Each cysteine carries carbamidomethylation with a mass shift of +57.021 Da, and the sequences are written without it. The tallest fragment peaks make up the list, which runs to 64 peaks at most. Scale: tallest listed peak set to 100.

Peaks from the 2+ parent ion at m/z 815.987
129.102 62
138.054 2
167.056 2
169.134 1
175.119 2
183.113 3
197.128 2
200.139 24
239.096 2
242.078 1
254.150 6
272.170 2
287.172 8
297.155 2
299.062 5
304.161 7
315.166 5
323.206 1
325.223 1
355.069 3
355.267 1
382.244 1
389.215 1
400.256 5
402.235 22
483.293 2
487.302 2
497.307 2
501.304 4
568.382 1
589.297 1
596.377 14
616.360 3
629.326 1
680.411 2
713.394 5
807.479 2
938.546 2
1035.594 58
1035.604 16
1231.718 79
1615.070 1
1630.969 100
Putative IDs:
1) LSAKPVPPKPESKPR (0.99)
Molecular formula: C74H127N21O20
Calculated monoisotopic mass: 1629.9566 Da
Cleavages seen: 9 of 14
Source protein: High mobility group nucleosome-binding domain-containing protein 3 (Hmgn3, Q9DCB1)
Protein positions: 30-44
Order not shown by the fragments: L1-K4, P8-K9, P10-E11
Interpreted peaks:
175.119,y1 +R
272.170,y2 +P
487.302,y4 +SK
713.394,y6 +PE
938.546,y8 +PK
1035.594,y9 +P
400.256,b4
497.307,b5 +P
596.377,b6 +V
1231.718,b12
616.360,b12(2+)
680.411,b13(2+) +K
183.113,b2-H2O
254.150,b3-H2O
382.244,b4-H2O
568.382,a6
807.479,prec-NH3(2+)
1630.969,prec
169.134,int(PV-CO)
197.128,int(PV)
200.139,int(AK)
287.172,int(SAK)
323.206,int(PPK)
325.223,int(KPV)

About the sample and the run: The origin of the sample is Mus musculus. The protein sample was treated with trypsin for digestion. What were the spectra measured on? timsTOF. Processing: isotope clusters collapsed and converted to charge 1; other peaks left as measured.